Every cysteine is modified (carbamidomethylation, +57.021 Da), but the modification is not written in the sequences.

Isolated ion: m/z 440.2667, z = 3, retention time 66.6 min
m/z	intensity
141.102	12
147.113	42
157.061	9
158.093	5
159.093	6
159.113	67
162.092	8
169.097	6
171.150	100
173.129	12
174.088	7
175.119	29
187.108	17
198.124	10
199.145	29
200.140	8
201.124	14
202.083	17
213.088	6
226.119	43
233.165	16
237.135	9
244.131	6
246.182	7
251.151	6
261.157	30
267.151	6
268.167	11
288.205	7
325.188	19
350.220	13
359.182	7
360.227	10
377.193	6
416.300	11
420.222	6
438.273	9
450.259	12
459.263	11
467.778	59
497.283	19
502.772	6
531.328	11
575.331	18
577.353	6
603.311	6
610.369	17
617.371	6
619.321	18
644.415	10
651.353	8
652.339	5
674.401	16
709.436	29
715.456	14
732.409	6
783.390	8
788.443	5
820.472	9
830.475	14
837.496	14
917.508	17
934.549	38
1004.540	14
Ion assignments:
147.113 y1
159.113 VS-CO internal
169.097 VS-H2O internal
171.150 a2
187.108 VS internal
198.124 PQ-CO internal
199.145 b2
226.119 PQ internal
237.135 HV internal
244.131 y2-NH3
251.151 IH internal
261.157 y2
268.167 b3-H2O
325.188 VPQ internal
350.220 VIH internal
360.227 y3
438.273 PQVI internal
459.263 y8-NH3²⁺
467.778 y8²⁺
497.283 y4
575.331 PQVIH internal
610.369 y5
674.401 PQVIHV internal
820.472 y7-NH3
837.496 y7
934.549 y8
Proposed sequence: VVSVPQVIHVNK
Match confidence: 0.99
Theoretical neutral mass: 1317.7769 Da; Cleavages seen: 8 of 11; Protein match: GGY cuticle protein 1 (GCP1, Q966T8); Location: 94-105; Precursor neutral mass: 1317.778 Da; Stretches of unproven order: S3-V4, Q6-V7

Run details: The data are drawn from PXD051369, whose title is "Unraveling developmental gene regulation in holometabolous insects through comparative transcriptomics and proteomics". Source species: Bombyx mori. The sample: material: whole animal; time: pupa, day 3 post-pupation; stage: pupa. Enzyme: trypsin. Recorded with HCD fragmentation (instrument: Orbitrap Exploris 480).